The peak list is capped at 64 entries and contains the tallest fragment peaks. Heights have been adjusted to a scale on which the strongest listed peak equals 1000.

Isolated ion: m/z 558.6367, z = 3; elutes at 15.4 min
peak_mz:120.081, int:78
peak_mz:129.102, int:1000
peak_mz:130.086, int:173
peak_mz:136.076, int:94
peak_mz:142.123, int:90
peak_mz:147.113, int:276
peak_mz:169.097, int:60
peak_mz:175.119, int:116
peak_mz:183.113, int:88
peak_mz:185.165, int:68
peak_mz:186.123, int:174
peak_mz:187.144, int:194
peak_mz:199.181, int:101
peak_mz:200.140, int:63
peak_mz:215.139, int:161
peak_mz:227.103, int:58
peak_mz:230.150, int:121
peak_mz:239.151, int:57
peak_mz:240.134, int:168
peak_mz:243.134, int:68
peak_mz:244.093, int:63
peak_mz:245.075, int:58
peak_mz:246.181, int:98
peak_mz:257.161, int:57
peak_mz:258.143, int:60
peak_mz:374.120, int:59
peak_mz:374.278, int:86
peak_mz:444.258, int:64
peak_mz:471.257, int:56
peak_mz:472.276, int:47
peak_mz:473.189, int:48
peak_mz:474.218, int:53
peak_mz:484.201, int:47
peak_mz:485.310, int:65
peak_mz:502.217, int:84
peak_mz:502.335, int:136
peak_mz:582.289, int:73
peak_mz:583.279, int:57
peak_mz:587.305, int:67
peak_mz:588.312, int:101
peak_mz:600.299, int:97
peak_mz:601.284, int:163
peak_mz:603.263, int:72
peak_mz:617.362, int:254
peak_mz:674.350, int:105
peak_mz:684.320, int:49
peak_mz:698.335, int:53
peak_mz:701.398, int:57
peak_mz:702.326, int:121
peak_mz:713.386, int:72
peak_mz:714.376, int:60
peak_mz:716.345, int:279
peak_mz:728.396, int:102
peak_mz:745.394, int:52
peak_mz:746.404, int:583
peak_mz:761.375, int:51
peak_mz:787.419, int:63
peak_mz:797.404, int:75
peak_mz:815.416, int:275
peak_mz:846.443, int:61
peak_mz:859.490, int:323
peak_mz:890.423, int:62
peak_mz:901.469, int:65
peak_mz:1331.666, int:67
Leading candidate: ITKEDEVIEDQKVK, probability 0.99
Mods: none
Molecular formula: C72H124N18O27
Calculated monoisotopic mass: 1672.8883 Da
Precursor error: -0.0 ppm
Bond coverage: 12 of 13
Observed mass: 1672.888 Da
Stretches of unproven order: I1-T2
Ions assigned: y1 at 147.113, y2 at 246.181, y3 at 374.278, y4 at 502.335, y5 at 617.362, y6 at 746.404, y7 at 859.490, y11 at 1331.666, b2 at 215.139, b4 at 472.276, b5 at 587.305, b6 at 716.345, b7 at 815.416, y1-H2O at 129.102, y1-NH3 at 130.086, y4-NH3 at 485.310, y6-H2O at 728.396, b6-H2O at 698.335, b7-H2O at 797.404, a2 at 187.144, a7 at 787.419, int. TK at 230.150, int. KE-H2O at 240.134, int. IE at 243.134, int. DQ at 244.093, int. ED at 245.075, int. QK at 257.161, int. KE at 258.143, int. EDE at 374.120, int. DQKV at 471.257, int. EDEV at 473.189, int. TKED at 474.218, int. KEDE at 502.217

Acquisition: The protease here was trypsin. Instrument: Q Exactive HF (fragmentation by HCD).